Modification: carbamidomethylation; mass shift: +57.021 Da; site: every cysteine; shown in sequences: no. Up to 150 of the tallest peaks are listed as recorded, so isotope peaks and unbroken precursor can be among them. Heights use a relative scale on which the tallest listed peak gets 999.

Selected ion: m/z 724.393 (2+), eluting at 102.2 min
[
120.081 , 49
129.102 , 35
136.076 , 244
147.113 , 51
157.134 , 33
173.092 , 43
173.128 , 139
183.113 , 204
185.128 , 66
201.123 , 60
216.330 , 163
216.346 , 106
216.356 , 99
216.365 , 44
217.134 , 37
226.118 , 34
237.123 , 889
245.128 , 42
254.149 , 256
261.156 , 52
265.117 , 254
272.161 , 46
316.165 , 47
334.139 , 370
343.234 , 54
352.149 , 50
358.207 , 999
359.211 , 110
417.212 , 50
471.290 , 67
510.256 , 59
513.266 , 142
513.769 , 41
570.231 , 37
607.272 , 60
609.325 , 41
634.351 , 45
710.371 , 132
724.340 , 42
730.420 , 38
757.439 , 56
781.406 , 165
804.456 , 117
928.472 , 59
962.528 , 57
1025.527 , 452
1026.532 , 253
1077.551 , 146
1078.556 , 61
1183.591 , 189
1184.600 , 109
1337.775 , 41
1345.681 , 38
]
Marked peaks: [(147.11, "y1"), (261.16, "y3"), (358.21, "y4"), (471.29, "y5"), (634.35, "y6"), (804.46, "y8"), (962.53, "y10"), (1077.55, "y11"), (201.12, "b2"), (272.16, "b3"), (129.10, "y1-H2O"), (730.42, "y7-NH3"), (183.11, "b2-H2O"), (254.15, "b3-H2O"), (173.13, "a2"), (136.08, "Y immonium"), (359.21, "y4 13C"), (1078.56, "y11 13C")]
ID: VTAVDSAGLYIPGGK - 99%
Modifications: none | Intensity explained: 39% | Bonds covered: 10 of 14 | Neutral mass: 1446.771 Da | Residues whose order the peaks leave open: V1-T2, S6-A7, G8-L9

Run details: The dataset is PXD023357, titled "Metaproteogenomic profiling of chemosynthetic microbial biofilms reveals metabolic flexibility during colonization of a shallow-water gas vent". Cleavage enzyme: trypsin.